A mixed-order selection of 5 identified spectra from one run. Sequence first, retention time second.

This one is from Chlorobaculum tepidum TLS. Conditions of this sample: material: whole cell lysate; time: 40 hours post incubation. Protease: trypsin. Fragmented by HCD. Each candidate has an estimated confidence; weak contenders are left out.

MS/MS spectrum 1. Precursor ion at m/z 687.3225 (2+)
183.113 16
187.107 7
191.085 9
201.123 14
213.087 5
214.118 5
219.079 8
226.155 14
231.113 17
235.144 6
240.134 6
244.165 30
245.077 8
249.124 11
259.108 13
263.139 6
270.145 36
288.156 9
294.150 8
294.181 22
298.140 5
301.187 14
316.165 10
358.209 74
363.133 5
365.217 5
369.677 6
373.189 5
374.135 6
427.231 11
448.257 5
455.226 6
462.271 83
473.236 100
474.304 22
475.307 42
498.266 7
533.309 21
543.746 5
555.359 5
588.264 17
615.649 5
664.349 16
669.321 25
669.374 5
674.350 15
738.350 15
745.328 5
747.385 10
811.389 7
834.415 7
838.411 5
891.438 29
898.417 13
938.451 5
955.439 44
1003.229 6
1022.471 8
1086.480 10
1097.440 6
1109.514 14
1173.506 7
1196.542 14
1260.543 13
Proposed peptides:
1. ISSMGSM(+15.99)MAPAFK [good]
Marked peaks:
183.113 16 "b2-H2O"
187.107 7 "?"
191.085 9 "?"
201.123 14 "b2"
213.087 5 "?"
214.118 5 "?"
219.079 8 "?"
226.155 14 "?"
231.113 17 "?"
235.144 6 "?"
240.134 6 "internal APA"
244.165 30 "?"
245.077 8 "?"
249.124 11 "?"
259.108 13 "?"
263.139 6 "?"
270.145 36 "b3-H2O"
288.156 9 "b3"
294.150 8 "?"
294.181 22 "y2"
298.140 5 "?"
301.187 14 "?"
316.165 10 "internal PAF"
358.209 74 "?"
363.133 5 "internal SSMG"
365.217 5 "y3"
369.677 6 "?"
373.189 5 "?"
374.135 6 "?"
427.231 11 "?"
448.257 5 "?"
455.226 6 "?"
462.271 83 "y4"
473.236 100 "?"
474.304 22 "?"
475.307 42 "?"
498.266 7 "?"
533.309 21 "y5"
543.746 5 "y10^2"
555.359 5 "?"
588.264 17 "?"
615.649 5 "?"
664.349 16 "y6"
669.321 25 "?"
669.374 5 "?"
674.350 15 "?"
738.350 15 "?"
745.328 5 "?"
747.385 10 "y7-CH4SO"
811.389 7 "y7"
834.415 7 "y8-CH4SO"
838.411 5 "?"
891.438 29 "y9-CH4SO"
898.417 13 "y8"
938.451 5 "?"
955.439 44 "y9"
1003.229 6 "?"
1022.471 8 "?"
1086.480 10 "y10"
1097.440 6 "?"
1109.514 14 "y11-CH4SO"
1173.506 7 "y11"
1196.542 14 "y12-CH4SO"
1260.543 13 "y12"
RT (min): 98.1

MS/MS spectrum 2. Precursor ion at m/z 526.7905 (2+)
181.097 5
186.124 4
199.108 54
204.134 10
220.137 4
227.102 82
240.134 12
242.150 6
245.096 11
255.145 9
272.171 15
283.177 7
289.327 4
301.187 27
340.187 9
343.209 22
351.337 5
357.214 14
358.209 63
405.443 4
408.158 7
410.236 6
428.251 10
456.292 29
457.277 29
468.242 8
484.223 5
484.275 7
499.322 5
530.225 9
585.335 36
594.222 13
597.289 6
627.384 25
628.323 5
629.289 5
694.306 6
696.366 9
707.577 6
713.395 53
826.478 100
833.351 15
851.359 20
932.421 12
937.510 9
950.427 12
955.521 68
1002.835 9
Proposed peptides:
1. PELQELAPR [firm]
Marked peaks:
181.097 5 "?"
186.124 4 "?"
199.108 54 "a2"
204.134 10 "?"
220.137 4 "y4-NH3^2"
227.102 82 "b2"
240.134 12 "?"
242.150 6 "internal LQ"
245.096 11 "?"
255.145 9 "y2-NH3"
272.171 15 "y2"
283.177 7 "?"
289.327 4 "?"
301.187 27 "?"
340.187 9 "b3"
343.209 22 "y3"
351.337 5 "?"
357.214 14 "?"
358.209 63 "?"
405.443 4 "?"
408.158 7 "?"
410.236 6 "?"
428.251 10 "?"
456.292 29 "y4"
457.277 29 "?"
468.242 8 "b4"
484.223 5 "?"
484.275 7 "internal LQEL"
499.322 5 "?"
530.225 9 "?"
585.335 36 "y5"
594.222 13 "?"
597.289 6 "b5"
627.384 25 "?"
628.323 5 "?"
629.289 5 "?"
694.306 6 "?"
696.366 9 "y6-NH3"
707.577 6 "?"
713.395 53 "y6"
826.478 100 "y7"
833.351 15 "?"
851.359 20 "?"
932.421 12 "?"
937.510 9 "y8-H2O"
950.427 12 "?"
955.521 68 "y8"
1002.835 9 "?"
RT (min): 83.2

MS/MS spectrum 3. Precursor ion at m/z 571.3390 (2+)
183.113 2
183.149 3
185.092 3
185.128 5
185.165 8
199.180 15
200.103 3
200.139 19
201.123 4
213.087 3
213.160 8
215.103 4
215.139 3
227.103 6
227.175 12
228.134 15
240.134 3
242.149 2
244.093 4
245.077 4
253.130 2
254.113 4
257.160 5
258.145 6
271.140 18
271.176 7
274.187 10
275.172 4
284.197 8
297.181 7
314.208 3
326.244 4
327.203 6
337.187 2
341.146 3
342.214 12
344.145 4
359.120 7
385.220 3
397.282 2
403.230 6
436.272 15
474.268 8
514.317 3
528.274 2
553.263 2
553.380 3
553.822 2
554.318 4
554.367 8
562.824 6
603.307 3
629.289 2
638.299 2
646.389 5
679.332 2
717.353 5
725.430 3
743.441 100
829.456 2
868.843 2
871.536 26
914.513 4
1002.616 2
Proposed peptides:
1. NGVKPSIATVR [firm]
Marked peaks:
183.113 2 "internal SI-H2O"
183.149 3 "?"
185.092 3 "internal PS"
185.128 5 "internal IA"
185.165 8 "?"
199.180 15 "?"
200.103 3 "?"
200.139 19 "?"
201.123 4 "internal SI"
213.087 3 "?"
213.160 8 "?"
215.103 4 "?"
215.139 3 "?"
227.103 6 "?"
227.175 12 "?"
228.134 15 "?"
240.134 3 "b5-NH3^2"
242.149 2 "?"
244.093 4 "?"
245.077 4 "?"
253.130 2 "b3-H2O"
254.113 4 "b3-NH3"
257.160 5 "y2-NH3"
258.145 6 "?"
271.140 18 "b3"
271.176 7 "y5-H2O^2"
274.187 10 "y2"
275.172 4 "?"
284.197 8 "?"
297.181 7 "?"
314.208 3 "?"
326.244 4 "?"
327.203 6 "?"
337.187 2 "?"
341.146 3 "?"
342.214 12 "?"
344.145 4 "?"
359.120 7 "?"
385.220 3 "?"
397.282 2 "?"
403.230 6 "?"
436.272 15 "y8^2"
474.268 8 "?"
514.317 3 "y10^2"
528.274 2 "?"
553.263 2 "?"
553.380 3 "?"
553.822 2 "?"
554.318 4 "?"
554.367 8 "?"
562.824 6 "p-NH3^2"
603.307 3 "?"
629.289 2 "?"
638.299 2 "?"
646.389 5 "y6"
679.332 2 "?"
717.353 5 "?"
725.430 3 "y7-H2O"
743.441 100 "y7"
829.456 2 "?"
868.843 2 "?"
871.536 26 "y8"
914.513 4 "?"
1002.616 2 "?"
RT (min): 118.9

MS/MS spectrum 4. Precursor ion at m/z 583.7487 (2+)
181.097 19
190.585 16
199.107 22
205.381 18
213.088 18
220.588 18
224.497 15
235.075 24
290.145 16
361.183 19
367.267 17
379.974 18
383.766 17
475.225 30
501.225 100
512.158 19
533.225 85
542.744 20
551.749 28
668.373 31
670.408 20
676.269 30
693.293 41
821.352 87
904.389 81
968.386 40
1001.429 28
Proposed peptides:
1. TPM(+15.99)QW(+31.99)NADR [good]
Marked peaks:
181.097 19 "b2-H2O"
190.585 16 "?"
199.107 22 "b2"
205.381 18 "?"
213.088 18 "?"
220.588 18 "?"
224.497 15 "?"
235.075 24 "?"
290.145 16 "y2"
361.183 19 "y3"
367.267 17 "?"
379.974 18 "?"
383.766 17 "?"
475.225 30 "y4"
501.225 100 "y8-CH4SO^2"
512.158 19 "?"
533.225 85 "y8^2"
542.744 20 "?"
551.749 28 "p-CH4SO^2"
668.373 31 "?"
670.408 20 "?"
676.269 30 "y5-NH3"
693.293 41 "y5"
821.352 87 "y6"
904.389 81 "y7-CH4SO"
968.386 40 "y7"
1001.429 28 "?"
RT (min): 39.7

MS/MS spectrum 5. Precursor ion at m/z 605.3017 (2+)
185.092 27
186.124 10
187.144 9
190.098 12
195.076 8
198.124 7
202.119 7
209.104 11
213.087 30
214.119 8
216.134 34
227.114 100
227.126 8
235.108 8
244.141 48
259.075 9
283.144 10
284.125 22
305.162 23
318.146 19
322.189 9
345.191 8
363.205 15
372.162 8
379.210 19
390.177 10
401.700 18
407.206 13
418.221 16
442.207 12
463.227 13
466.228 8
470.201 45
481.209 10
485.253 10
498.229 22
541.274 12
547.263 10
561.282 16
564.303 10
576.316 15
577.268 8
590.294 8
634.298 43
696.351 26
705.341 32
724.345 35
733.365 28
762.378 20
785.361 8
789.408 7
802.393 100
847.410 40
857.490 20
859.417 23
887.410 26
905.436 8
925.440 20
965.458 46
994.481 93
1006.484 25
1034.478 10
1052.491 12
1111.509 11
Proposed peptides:
1. SKFNVSEWGR [firm]
Marked peaks:
185.092 27 "?"
186.124 10 "?"
187.144 9 "?"
190.098 12 "?"
195.076 8 "?"
198.124 7 "b2-H2O"
202.119 7 "?"
209.104 11 "?"
213.087 30 "?"
214.119 8 "?"
216.134 34 "b2"
227.114 100 "?"
227.126 8 "?"
235.108 8 "?"
244.141 48 "?"
259.075 9 "?"
283.144 10 "?"
284.125 22 "?"
305.162 23 "?"
318.146 19 "?"
322.189 9 "?"
345.191 8 "b3-H2O"
363.205 15 "b3"
372.162 8 "?"
379.210 19 "?"
390.177 10 "?"
401.700 18 "?"
407.206 13 "?"
418.221 16 "y3"
442.207 12 "?"
463.227 13 "?"
466.228 8 "?"
470.201 45 "?"
481.209 10 "?"
485.253 10 "?"
498.229 22 "?"
541.274 12 "?"
547.263 10 "y4"
561.282 16 "?"
564.303 10 "?"
576.316 15 "b5"
577.268 8 "?"
590.294 8 "?"
634.298 43 "y5"
696.351 26 "?"
705.341 32 "?"
724.345 35 "?"
733.365 28 "y6"
762.378 20 "?"
785.361 8 "?"
789.408 7 "?"
802.393 100 "?"
847.410 40 "y7"
857.490 20 "?"
859.417 23 "?"
887.410 26 "?"
905.436 8 "?"
925.440 20 "?"
965.458 46 "?"
994.481 93 "y8"
1006.484 25 "?"
1034.478 10 "?"
1052.491 12 "?"
1111.509 11 "?"
RT (min): 85.5